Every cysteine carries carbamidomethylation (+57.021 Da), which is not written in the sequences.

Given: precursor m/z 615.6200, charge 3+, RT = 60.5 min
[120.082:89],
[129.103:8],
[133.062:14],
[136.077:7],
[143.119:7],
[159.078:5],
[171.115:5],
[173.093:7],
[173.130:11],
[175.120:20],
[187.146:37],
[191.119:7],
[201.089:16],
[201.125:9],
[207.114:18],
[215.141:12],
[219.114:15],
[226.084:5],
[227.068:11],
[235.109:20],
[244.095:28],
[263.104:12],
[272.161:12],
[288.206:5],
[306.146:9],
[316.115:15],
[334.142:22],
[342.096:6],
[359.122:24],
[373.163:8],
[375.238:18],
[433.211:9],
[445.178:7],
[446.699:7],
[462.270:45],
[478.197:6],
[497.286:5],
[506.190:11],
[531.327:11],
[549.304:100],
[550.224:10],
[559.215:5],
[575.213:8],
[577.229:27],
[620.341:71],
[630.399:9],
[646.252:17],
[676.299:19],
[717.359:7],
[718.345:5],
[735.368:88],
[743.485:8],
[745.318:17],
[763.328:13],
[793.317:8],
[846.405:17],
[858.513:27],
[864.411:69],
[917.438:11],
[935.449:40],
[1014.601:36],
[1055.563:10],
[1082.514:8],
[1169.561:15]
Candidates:
1. DQDFAVSFAEDASSSLR [0.99]
Modified residues: none | Chemical formula: C78H117N21O31 | Mass error: +8.5 ppm | Share of listed intensity explained: 79% | From protein: Defensin-6 (DEFA6, Q01524) | Protein positions: 46-62
Peak assignments:
y1: 175.120
y2: 288.206
y3: 375.238
y4: 462.270
y5: 549.304
y6: 620.341
y7: 735.368
y8: 864.411
y9: 935.449
y10: 1082.514
y11: 1169.561
b2: 244.095
b3: 359.122
b4: 506.190
b5: 577.229
b6: 676.299
b7: 763.328
y7-H2O: 717.359
y7-NH3: 718.345
y8-H2O: 846.405
y9-H2O: 917.438
b2-H2O: 226.084
b2-NH3: 227.068
b3-NH3: 342.096
b5-H2O: 559.215
b7-H2O: 745.318
a4: 478.197
internal AV-CO: 143.119
internal AS: 159.078
internal AV: 171.115
internal AE-CO: 173.093
internal SL-CO: 173.130
internal FA-CO: 191.119
internal AE: 201.089
internal SL: 201.125
internal SF-CO: 207.114
internal FA: 219.114
internal SF: 235.109
internal DF: 263.104
internal SFA: 306.146
internal AED: 316.115
internal DFA: 334.142
internal DFAV: 433.211
immonium F: 120.082

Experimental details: Sampled organism(s): Homo sapiens. Fragmentation by HCD.